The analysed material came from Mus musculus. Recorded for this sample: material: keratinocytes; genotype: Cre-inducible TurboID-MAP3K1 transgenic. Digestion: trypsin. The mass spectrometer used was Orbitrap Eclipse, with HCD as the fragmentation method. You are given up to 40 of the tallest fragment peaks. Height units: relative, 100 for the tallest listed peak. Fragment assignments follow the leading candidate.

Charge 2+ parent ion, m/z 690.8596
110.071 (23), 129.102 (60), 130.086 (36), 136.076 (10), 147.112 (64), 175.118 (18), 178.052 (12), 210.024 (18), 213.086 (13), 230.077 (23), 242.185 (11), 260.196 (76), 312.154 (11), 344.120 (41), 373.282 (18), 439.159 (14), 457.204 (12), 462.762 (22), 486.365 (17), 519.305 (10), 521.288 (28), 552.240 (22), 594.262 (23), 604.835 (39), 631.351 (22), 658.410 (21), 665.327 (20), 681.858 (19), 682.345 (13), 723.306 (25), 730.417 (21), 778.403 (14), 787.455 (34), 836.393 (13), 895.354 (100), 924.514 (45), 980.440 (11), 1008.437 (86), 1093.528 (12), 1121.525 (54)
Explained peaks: [(147.11, "y1"), (260.20, "y2"), (373.28, "y3"), (486.37, "y4"), (658.41, "y6"), (787.46, "y7"), (924.51, "y8"), (462.76, "y8 2+"), (519.31, "y9 2+"), (604.84, "y11 2+"), (230.08, "b2"), (344.12, "b3"), (457.20, "b4"), (594.26, "b5"), (723.31, "b6"), (895.35, "b8"), (1008.44, "b9"), (1121.53, "b10"), (129.10, "y1-H2O"), (130.09, "y1-NH3"), (242.19, "y2-H2O"), (980.44, "a9"), (1093.53, "a10"), (681.86, "precursor-H2O 2+"), (682.35, "precursor-NH3 2+"), (439.16, "HEGD internal"), (110.07, "imm(H)")]
Best match: (cam)-DGNLHEGDIILK
P(correct): 0.70
Competing matches: D(cam)GNLHEGDIILK [0.15]
Protein match: Tight junction protein 2 (Tjp2, Q9Z0U1); Protein positions: 321-332; Observed mass: 1379.705 Da